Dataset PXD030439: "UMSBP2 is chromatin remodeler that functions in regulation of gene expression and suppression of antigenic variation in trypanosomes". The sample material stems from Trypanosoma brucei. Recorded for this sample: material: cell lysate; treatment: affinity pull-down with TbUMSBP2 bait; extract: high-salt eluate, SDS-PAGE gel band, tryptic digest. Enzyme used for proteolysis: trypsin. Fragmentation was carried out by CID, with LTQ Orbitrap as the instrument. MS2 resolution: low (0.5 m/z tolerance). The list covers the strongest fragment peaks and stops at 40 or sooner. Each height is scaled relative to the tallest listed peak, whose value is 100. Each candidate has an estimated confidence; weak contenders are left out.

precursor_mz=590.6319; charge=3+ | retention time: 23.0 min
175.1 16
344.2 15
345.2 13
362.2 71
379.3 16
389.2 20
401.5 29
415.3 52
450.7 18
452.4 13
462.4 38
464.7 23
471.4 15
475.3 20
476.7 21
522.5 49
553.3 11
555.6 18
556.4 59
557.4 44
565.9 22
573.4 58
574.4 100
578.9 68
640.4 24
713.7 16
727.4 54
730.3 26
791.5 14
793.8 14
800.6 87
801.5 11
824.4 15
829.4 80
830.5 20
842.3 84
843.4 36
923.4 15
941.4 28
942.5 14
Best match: VAC[+71.0371]KEGAVVDSSTSAFK [70%]
Peaks accounted for: y4 452.4 | y5 553.3 | y6 640.4 | y7 727.4 | y8 842.3 | y9 941.4 | y9^2+ 471.4 | y11^2+ 556.4 | y14^2+ 713.7 | y15^2+ 800.6 | b7 730.3 | b8 829.4 | b8^2+ 415.3 | b9^2+ 464.7 | b10^2+ 522.5 | b11^2+ 565.9 | y15-H2O^2+ 791.5 | b8 13C 830.5 | y8 13C 843.4 | y9 13C 942.5